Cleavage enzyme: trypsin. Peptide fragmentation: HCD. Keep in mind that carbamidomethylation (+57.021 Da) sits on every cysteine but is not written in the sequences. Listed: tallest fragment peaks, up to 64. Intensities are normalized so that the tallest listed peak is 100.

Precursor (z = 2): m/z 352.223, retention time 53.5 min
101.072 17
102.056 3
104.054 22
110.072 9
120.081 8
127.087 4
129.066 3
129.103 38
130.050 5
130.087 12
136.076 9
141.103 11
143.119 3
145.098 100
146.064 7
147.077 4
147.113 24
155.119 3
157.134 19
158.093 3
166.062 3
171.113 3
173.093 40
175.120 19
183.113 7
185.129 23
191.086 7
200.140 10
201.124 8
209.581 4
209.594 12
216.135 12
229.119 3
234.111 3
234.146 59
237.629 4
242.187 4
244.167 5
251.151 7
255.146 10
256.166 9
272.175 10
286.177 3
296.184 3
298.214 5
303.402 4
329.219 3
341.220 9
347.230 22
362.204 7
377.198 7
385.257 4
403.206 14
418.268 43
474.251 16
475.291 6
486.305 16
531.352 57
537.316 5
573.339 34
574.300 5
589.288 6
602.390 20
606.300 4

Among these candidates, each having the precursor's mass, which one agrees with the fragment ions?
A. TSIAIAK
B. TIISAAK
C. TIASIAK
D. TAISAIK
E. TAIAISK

The answer is E. b and y ions matched: 2 for A, 2 for B, 4 for C, 6 for D and 8 for E.

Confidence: secure, 99%
Labelled peaks: {"a2": 145.098, "y2": 234.146, "y5": 531.352, "y4": 418.268, "b2": 173.093, "y1-H2O": 129.103, "y1": 147.113, "int AI": 185.129, "y3": 347.230, "y6": 602.390, "int AI-CO": 157.134, "y1-NH3": 130.087, "y2-H2O": 216.135, "int AIA": 256.166, "y4-NH3²⁺": 201.124, "int IAI": 298.214, "b3": 286.177, "y3-H2O": 329.219}